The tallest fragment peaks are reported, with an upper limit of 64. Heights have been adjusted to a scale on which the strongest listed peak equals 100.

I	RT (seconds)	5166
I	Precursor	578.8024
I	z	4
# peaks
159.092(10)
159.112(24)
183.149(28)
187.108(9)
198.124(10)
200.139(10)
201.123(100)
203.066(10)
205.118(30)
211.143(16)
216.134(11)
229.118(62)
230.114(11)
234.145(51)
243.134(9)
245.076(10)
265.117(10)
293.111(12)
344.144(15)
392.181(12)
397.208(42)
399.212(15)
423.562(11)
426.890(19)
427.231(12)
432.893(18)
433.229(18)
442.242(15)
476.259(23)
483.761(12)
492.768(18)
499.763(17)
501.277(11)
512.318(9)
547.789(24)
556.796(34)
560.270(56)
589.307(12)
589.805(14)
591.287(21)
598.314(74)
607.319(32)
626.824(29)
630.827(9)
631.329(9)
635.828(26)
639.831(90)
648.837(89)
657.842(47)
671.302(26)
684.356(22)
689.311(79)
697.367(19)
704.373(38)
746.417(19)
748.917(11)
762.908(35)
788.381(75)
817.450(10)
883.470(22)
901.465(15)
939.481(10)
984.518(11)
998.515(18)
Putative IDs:
- IRLEAYHTQTTPLVEYYSK [very strong, 99%]
Mods: none; Calculated monoisotopic mass: 2311.1848 Da; Matched intensity: 67%; Bond coverage: 13 of 18; From protein: Adenylate kinase 2, mitochondrial (AK2, P08166); Residues: 187-205; Neutral mass: 2311.180 Da
Explained peaks:
* 183.15 = internal PL-CO
* 201.12 = internal VE-CO
* 211.14 = internal PL
* 216.13 = y_2-H2O
* 229.12 = internal VE
* 230.11 = internal TQ
* 234.15 = y_2
* 243.13 = internal LE
* 265.12 = internal EY-CO
* 293.11 = internal EY
* 392.18 = internal VEY
* 397.21 = y_3
* 442.24 = b_7^2
* 483.76 = b_8-H2O^2
* 492.77 = b_8^2
* 499.76 = y_8^2
* 512.32 = b_4
* 547.79 = b_9-H2O^2
* 556.80 = b_9^2
* 560.27 = y_4
* 598.31 = b_10-H2O^2
* 607.32 = b_10^2
* 648.84 = b_11-H2O^2
* 657.84 = b_11^2
* 671.30 = y_5-H2O
* 689.31 = y_5
* 697.37 = b_12-H2O^2
* 746.42 = b_6
* 762.91 = b_13^2
* 788.38 = y_6
* 883.47 = b_7
* 901.47 = y_7
* 984.52 = b_8
* 998.52 = y_8
Apparently also in the isolation window: NLTQYNWLLDGFPR [z=3] - y_4 476.26, y_5 591.29, y_6 704.37, y_7 817.45

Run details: Derived from Bos taurus. Sample details: strain: German Holstein; material: kidney cortex and medulla; medium: total mixed ration, 15% crude protein. Digestion protease: trypsin. Mass spectrometer: Q Exactive HF.